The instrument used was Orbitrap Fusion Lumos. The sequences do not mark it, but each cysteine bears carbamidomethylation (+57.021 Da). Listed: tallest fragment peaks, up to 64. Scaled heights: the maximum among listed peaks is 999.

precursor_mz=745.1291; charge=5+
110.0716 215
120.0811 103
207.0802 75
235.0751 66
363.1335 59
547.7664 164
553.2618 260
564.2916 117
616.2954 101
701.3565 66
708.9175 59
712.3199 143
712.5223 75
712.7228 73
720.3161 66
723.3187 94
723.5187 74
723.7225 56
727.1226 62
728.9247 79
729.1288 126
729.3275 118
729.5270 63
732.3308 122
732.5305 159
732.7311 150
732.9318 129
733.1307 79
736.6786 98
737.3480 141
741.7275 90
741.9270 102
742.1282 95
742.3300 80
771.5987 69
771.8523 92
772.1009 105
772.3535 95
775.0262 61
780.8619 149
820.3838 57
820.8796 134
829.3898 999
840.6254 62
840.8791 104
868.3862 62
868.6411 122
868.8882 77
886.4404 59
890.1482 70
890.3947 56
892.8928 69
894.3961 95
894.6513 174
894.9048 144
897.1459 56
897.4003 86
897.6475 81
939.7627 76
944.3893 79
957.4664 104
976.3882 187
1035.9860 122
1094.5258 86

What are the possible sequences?
M[+15.9949]SQFEHESNFFNHGDQLPSNQHHQQHFQNR
Assignment confidence: 0.99

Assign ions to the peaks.
Imm-H 110.07
Imm-F 120.08
a2 207.08
b2 235.08
b3 363.13
y8++ 547.77
y13+++ 553.26
y4 564.29
y9++ 616.30
precursor-CH4SO^5 732.33
precursor-CH4SO^5 iso1 732.53
precursor-CH4SO^5 iso2 732.73
precursor-CH4SO^5 iso3 732.93
y18+++ 736.68
y11++ 737.35
precursor-NH3^5 741.73
precursor-NH3^5 iso1 741.93
precursor-NH3^5 iso2 742.13
precursor-NH3^5 iso3 742.33
y12-H2O++ 771.85
y12-NH3++ 772.35
y12++ 780.86
y13-H2O++ 820.38
y13-NH3++ 820.88
y23+++ 939.76
y7 957.47
b16++ 976.39
y17++ 1035.99
y8 1094.53

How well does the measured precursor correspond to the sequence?
Since the calculated m/z is 745.1283, the error works out to +1.1 ppm.

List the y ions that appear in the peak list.
y4, y7, y8, y9, y11, y12, y13, y17, y18 and y23.

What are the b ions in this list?
b2, b3 and b16.

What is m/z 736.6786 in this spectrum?
m/z 736.6786 corresponds to y18+++, i.e. the last 18 residues (HGDQLPSNQHHQQHFQNR), charge 3+.